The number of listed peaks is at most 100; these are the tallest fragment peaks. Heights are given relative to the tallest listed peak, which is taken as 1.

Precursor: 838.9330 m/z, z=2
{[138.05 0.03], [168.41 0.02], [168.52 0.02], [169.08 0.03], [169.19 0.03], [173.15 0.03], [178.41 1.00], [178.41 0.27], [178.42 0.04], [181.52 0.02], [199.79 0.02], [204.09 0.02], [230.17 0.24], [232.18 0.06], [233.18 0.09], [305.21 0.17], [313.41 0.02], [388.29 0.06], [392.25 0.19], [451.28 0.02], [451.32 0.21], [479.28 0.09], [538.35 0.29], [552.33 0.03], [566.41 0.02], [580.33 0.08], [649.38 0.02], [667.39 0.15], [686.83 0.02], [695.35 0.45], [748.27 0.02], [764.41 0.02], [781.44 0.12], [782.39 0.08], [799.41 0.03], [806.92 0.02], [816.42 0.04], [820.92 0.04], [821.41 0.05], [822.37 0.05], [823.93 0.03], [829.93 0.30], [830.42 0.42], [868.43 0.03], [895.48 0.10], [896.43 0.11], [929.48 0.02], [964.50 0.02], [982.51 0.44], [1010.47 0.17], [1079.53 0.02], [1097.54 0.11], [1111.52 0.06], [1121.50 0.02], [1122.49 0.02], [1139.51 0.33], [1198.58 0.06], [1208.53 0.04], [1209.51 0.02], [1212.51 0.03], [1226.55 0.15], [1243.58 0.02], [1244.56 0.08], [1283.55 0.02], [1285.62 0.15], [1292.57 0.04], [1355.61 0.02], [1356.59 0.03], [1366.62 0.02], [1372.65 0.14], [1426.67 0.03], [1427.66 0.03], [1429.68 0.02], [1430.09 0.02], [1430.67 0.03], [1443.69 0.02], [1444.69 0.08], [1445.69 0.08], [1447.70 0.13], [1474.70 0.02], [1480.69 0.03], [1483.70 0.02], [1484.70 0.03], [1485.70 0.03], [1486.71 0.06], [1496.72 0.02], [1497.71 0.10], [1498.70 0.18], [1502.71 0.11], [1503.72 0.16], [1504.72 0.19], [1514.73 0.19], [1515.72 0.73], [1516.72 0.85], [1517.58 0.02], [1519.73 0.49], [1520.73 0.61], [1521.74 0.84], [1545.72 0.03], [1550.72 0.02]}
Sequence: [+304.2071]-SSTDSNNESK[+304.2071] [99%]
Modifications: a TMTpro tag on the N-terminus and a TMTpro tag on K10
Molecular formula: C55[13C]14H115N15[15N]4O28
Precursor error: +0.3 ppm
Matched intensity: 36%
Bonds covered: 9 of 9
Organism: Homo sapiens
Peak identities: 695.35 b(4), 982.51 y(6), 830.42 p-17(2+), 1139.51 b(8), 829.93 p-18(2+), 538.35 y(2), 451.32 y(1), 392.25 b(1), 305.21 intact tag, 1010.47 b(7), 667.39 y(3), 1285.62 y(9), 1226.55 b(9), 781.44 y(4), 896.43 b(6), 1097.54 y(7), 895.48 y(5), 479.28 b(2), 782.39 b(5), 580.33 b(3), 1198.58 y(8), 1111.52 a(8), 1208.53 b(9)-18, 868.43 a(6), 552.33 a(3), 451.28 a(2), 649.38 y(3)-18, 1122.49 b(8)-17, 1209.51 b(9)-17, 764.41 y(4)-17, 1121.50 b(8)-18, 964.50 y(6)-18, 1079.53 y(7)-18

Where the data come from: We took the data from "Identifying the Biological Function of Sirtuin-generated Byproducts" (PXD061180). Material from Homo sapiens was analysed. Conditions of this sample: strain: HCT116; material: cell lysate; extract: soluble fraction after 48-58 °C heat gradient; multiplexed treatments: water control, O-acetyl-ADP-ribose, ADP-ribose, nicotinamide, NAD, AMP (1 mM each). The protease used was trypsin. Mass spectrometer: Orbitrap Fusion Lumos. Fragmentation method: HCD.